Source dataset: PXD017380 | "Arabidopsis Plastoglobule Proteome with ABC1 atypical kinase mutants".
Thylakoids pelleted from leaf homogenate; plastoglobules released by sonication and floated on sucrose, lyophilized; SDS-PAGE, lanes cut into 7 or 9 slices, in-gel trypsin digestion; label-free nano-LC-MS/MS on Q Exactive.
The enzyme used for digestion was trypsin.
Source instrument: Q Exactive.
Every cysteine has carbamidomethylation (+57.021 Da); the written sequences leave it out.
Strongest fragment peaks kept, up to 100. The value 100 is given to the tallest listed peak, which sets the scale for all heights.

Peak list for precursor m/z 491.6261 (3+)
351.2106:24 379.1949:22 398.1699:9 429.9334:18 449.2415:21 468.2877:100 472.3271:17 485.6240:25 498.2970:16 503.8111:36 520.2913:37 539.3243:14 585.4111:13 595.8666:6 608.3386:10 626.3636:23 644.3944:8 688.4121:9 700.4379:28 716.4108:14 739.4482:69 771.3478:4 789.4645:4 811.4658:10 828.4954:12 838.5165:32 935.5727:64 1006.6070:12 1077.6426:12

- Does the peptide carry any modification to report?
  The answer is no.

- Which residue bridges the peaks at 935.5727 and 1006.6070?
  The distance between the peaks is 71.0343, which fits the residue mass of alanine (A), 71.0371.

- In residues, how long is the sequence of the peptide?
  Residue count: 14.

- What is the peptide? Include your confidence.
  QGPLAAPVLQHLTK 99%

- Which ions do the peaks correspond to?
  y5+: 626.3636
y6+: 739.4482
y7+: 838.5165
y8+: 935.5727
y8++: 468.2877
y9+: 1006.6070
y9++: 503.8111
y10+: 1077.6426
y10++: 539.3243
y11++: 595.8666
y12++: 644.3944
y12+++: 429.9334
b4-NH3+: 379.1949
b6-H2O+: 520.2913
b8-H2O+: 716.4108
precursor-H2O+++: 485.6240
internal PVLQHL: 688.4121